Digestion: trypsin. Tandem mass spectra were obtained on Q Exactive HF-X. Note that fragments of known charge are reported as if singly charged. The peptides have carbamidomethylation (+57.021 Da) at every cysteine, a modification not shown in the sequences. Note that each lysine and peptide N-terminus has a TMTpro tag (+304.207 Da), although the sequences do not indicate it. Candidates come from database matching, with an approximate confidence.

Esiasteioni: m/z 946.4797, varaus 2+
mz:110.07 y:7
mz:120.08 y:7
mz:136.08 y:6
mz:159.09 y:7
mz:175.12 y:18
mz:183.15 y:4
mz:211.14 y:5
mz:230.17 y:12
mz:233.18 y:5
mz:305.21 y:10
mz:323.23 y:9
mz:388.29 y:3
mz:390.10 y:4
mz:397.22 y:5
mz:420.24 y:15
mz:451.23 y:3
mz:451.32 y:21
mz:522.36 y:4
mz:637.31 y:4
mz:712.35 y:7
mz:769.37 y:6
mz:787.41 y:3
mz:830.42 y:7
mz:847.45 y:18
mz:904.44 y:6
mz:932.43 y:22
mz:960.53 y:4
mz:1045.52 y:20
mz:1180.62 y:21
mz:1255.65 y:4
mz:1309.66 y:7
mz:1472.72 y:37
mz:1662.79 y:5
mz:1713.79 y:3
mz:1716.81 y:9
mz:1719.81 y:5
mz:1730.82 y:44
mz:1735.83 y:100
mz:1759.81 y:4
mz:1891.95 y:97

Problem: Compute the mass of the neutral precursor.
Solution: 1890.945 Da, where the mass equals 2 times (m/z − 1.00728).

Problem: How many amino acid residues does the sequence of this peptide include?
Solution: The peptide has 12 residues.

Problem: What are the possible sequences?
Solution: DYEGYIPLWFER
Est. probability: 0.99
Competing matches: none close

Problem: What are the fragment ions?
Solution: immonium F = 120.08; immonium Y = 136.08; immonium W = 159.09; y1 = 175.12; tag ion = 305.21; internal-PLW = 397.22; b1 = 420.24; y3 = 451.23; y4 = 637.31; b3 = 712.35; b4 = 769.37; y6-NH3 = 830.42; y6 = 847.45; a5 = 904.44; b5 = 932.43; y7 = 960.53; b6 = 1045.52; y9 = 1180.62; b8 = 1255.65; y10 = 1309.66; y11 = 1472.72; parent = 1891.95

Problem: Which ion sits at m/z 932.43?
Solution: The m/z 932.43 peak is b5, meaning the first 5 residues (DYEGY), charge 1+.

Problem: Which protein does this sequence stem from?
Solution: Oxysterol-binding protein (LOC103059764, A0A9F2R6V8), residues 509 to 520.

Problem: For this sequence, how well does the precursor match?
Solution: The error is -1.5 ppm relative to the theoretical m/z of 946.4811.